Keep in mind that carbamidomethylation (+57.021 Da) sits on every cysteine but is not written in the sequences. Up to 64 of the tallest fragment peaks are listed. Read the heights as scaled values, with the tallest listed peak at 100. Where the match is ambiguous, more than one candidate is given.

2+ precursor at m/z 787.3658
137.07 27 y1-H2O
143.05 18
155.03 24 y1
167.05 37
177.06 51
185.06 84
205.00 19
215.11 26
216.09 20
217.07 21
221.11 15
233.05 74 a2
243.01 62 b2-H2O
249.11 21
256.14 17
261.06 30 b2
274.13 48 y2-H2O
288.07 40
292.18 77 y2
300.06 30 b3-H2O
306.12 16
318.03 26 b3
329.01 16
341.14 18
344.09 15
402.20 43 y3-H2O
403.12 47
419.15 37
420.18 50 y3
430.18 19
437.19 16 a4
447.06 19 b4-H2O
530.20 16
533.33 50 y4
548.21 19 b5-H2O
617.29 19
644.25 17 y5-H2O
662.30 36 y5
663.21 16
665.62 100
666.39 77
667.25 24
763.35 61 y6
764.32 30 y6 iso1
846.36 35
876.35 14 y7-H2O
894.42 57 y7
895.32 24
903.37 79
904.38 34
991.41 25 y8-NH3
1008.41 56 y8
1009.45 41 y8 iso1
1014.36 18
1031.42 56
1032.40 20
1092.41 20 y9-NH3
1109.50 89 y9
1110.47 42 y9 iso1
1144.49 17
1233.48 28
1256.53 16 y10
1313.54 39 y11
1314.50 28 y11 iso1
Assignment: EMGFTNMTEIQHK(+8.01)
ID confidence: very high
Mods: a heavy SILAC label on K13
Calculated monoisotopic mass: 1572.7156 Da
Matched intensity: 51%
Protein: ATP-dependent RNA helicase DDX18 (DDX18, Q9NVP1)
Protein positions: 196-208
Order not shown by the fragments: E1-M2

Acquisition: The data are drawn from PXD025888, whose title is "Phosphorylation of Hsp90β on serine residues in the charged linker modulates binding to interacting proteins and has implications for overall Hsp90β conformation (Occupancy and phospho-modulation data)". Sample origin: Homo sapiens. MS used: Orbitrap Fusion. Fragment m/z values are accurate only to about 0.5.